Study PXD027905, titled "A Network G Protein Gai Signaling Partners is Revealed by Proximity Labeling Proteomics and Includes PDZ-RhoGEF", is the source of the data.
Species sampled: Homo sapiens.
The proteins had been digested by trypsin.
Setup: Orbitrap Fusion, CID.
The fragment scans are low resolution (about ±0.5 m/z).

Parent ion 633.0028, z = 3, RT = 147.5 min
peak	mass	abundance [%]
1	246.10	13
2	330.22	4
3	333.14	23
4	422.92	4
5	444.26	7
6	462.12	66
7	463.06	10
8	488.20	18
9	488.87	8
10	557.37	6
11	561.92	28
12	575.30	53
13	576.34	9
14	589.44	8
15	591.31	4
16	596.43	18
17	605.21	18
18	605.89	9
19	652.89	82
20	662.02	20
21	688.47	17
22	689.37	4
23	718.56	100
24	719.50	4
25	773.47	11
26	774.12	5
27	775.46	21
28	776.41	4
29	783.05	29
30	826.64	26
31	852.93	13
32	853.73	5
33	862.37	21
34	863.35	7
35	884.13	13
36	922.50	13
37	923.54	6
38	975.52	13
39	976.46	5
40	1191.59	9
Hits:
1. (tmt)-LMDGSEIFSLLESAR - 99%
Modified residues: a TMT 6/10/11-plex tag on the N-terminus
Formula: C80[13C]4H138N19[15N]O27S
Theoretical neutral mass: 1895.9866 Da
Intensity explained: 92%
Bond coverage: 9 of 14
Protein match: Band 4.1-like protein 3 (EPB41L3, Q9Y2J2)
Position in protein: 792-806
Organism: Homo sapiens
Precursor neutral mass: 1895.987 Da
Residues the ladder does not order: L1-D3, G4-E6, A14-R15
Annotated peaks:
246.10: y(2)
333.14: y(3)
444.26: y(4)-H2O
462.12: y(4)
463.06: y(4) M+1
488.20: b(7)²⁺
557.37: y(5)-H2O
561.92: b(8)²⁺
575.30: y(5)
576.34: y(5) M+1
589.44: b(3)
596.43: b(9)-H2O²⁺
605.21: b(9)²⁺
652.89: b(10)-H2O²⁺
662.02: b(10)²⁺
688.47: y(6)
689.37: y(6) M+1
718.56: b(11)²⁺
774.12: b(12)-H2O²⁺
775.46: y(7)
776.41: y(7) M+1
783.05: b(12)²⁺
826.64: b(13)²⁺
852.93: b(14)-H2O²⁺
862.37: b(6)
863.35: b(6) M+1
922.50: y(8)
923.54: y(8) M+1
975.52: b(7)
976.46: b(7) M+1
1191.59: b(9)-H2O